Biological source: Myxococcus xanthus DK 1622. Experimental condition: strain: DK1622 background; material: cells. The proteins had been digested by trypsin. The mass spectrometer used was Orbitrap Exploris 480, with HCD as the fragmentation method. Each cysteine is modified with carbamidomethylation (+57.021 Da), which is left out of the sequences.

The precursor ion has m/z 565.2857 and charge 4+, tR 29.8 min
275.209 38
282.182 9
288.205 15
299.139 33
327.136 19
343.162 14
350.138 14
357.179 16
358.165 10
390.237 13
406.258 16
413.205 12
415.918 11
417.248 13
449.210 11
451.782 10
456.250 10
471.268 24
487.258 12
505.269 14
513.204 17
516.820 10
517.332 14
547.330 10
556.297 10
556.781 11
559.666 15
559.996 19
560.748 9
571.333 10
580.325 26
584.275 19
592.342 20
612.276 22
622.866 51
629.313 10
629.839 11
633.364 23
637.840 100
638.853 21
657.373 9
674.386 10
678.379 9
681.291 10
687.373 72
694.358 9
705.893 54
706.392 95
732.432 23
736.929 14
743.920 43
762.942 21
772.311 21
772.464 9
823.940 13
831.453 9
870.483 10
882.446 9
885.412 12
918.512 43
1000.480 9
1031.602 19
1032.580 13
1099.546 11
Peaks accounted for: [(275.21, "y2"), (390.24, "y3"), (505.27, "y4"), (633.36, "y5"), (732.43, "y6"), (918.51, "y7"), (1031.60, "y8"), (580.33, "y9^2"), (637.84, "y10^2"), (687.37, "y11^2"), (743.92, "y12^2"), (823.94, "y13^2"), (327.14, "b2"), (513.20, "b4"), (612.28, "b5"), (772.31, "b6"), (487.26, "y4-H2O"), (571.33, "y9-H2O^2"), (678.38, "y11-H2O^2"), (299.14, "a2"), (584.28, "a5"), (343.16, "int(VDQ)"), (350.14, "int(YEG)"), (357.18, "int(DQL)"), (449.21, "int(YEGV)"), (456.25, "int(LVDQ)")]
ID: YYEGVCLVDQLWVKDDKK - 99%
PTMs: only the fixed ones; Molecular formula: C103H156N24O31S; Error: +2.1 ppm; Explained intensity: 51%; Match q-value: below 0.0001; Organism: Myxococcus xanthus